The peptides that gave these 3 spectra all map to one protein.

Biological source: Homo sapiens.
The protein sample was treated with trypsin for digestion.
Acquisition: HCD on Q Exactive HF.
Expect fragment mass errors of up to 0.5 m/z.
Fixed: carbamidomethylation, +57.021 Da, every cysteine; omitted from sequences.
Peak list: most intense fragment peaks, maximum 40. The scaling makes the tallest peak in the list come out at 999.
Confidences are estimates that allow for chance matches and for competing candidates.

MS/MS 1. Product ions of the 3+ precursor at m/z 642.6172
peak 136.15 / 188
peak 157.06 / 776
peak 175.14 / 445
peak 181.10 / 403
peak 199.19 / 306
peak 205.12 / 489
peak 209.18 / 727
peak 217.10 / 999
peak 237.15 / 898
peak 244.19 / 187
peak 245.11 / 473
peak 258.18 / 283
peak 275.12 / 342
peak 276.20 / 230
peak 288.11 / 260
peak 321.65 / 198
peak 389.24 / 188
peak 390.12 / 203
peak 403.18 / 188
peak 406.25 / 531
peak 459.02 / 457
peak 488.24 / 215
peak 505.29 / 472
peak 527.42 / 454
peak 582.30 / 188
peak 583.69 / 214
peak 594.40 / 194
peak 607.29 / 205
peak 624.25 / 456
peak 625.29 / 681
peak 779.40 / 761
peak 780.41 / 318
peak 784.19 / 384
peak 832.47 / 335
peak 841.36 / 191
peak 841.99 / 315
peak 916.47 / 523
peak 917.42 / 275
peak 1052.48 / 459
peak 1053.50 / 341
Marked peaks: [(175.14, "y(1) +R"), (406.25, "y(4) +SGS"), (505.29, "y(5) +V"), (321.65, "y(6)(2+) +H"), (779.40, "y(7) +H"), (916.47, "y(8) +H"), (459.02, "y(8)(2+)"), (527.42, "y(9)(2+) +H"), (583.69, "y(10)(2+) +L"), (784.19, "y(14)(2+)"), (841.36, "y(15)(2+) +D"), (245.11, "b(2) +DE"), (157.06, "y(1)-18"), (244.19, "y(2)-18"), (488.24, "y(5)-17"), (217.10, "a(2)"), (780.41, "y(7) isotope"), (917.42, "y(8) isotope")]
Call: DEDGDDLLHHHHVSGSR
P(correct): 99%

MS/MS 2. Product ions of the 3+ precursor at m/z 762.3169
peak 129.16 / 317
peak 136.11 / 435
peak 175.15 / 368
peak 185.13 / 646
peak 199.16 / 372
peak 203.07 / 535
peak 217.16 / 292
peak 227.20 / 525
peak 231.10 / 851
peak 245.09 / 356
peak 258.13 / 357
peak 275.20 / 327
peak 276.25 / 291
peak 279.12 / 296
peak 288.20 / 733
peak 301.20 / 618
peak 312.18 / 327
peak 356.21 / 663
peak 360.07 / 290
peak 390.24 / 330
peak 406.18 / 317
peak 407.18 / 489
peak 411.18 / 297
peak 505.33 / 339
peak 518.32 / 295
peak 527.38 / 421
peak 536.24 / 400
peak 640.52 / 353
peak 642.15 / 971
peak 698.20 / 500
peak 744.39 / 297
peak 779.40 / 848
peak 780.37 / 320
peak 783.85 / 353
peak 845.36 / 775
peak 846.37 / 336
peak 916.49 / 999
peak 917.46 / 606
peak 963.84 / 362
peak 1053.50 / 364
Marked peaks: [(175.15, "y(1) +R"), (406.18, "y(4) +SGS"), (505.33, "y(5) +V"), (779.40, "y(7) +HH"), (916.49, "y(8) +H"), (1053.50, "y(9) +H"), (527.38, "y(9)(2+)"), (640.52, "y(11)(2+) +LL"), (698.20, "y(12)(2+) +D"), (783.85, "y(14)(2+) +GD"), (963.84, "y(17)(2+) +DED"), (231.10, "b(2) +DD"), (360.07, "b(3) +E"), (518.32, "y(9)-18(2+)"), (203.07, "a(2)"), (780.37, "y(7) isotope"), (917.46, "y(8) isotope")]
Call: DDEDEDGDDLLHHHHVSGSR
P(correct): 99%

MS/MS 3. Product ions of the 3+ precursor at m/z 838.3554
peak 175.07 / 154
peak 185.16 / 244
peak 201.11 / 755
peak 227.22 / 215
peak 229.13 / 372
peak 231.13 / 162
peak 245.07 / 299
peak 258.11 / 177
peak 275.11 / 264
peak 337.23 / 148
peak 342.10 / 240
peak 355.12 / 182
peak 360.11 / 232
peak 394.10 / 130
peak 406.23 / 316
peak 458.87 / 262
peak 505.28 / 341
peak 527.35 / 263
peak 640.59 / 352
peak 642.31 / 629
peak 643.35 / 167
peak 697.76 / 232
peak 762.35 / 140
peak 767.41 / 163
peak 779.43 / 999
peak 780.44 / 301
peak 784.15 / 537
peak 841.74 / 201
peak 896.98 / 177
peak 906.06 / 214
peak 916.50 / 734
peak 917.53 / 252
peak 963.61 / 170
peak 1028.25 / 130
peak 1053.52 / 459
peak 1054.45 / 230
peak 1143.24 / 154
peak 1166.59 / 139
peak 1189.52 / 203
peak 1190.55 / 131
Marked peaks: [(175.07, "y(1) +R"), (406.23, "y(4) +SGS"), (505.28, "y(5) +V"), (642.31, "y(6) +H"), (779.43, "y(7) +H"), (916.50, "y(8) +H"), (458.87, "y(8)(2+)"), (1053.52, "y(9) +H"), (527.35, "y(9)(2+)"), (1166.59, "y(10) +L"), (640.59, "y(11)(2+) +L"), (697.76, "y(12)(2+) +D"), (784.15, "y(14)(2+) +GD"), (841.74, "y(15)(2+) +D"), (906.06, "y(16)(2+) +E"), (963.61, "y(17)(2+) +D"), (1028.25, "y(18)(2+) +E"), (1143.24, "y(20)(2+) +DD"), (229.13, "b(2) +VE"), (245.07, "y(2)-17"), (896.98, "y(16)-18(2+)"), (201.11, "a(2)"), (762.35, "y(7)-17 or y(20)(3+)"), (643.35, "y(6) isotope"), (780.44, "y(7) isotope"), (917.53, "y(8) isotope")]
Call: VEDDEDEDGDDLLHHHHVSGSR
P(correct): 99%

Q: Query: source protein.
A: Isoform C of Prelamin-A/C (LMNA, P02545-2).

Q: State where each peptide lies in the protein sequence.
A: VEDDEDEDGDDLLHHHHVSGSR (550-571), DDEDEDGDDLLHHHHVSGSR (552-571), DEDGDDLLHHHHVSGSR (555-571).

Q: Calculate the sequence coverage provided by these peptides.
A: Out of 572 residues, 22; that is 4%.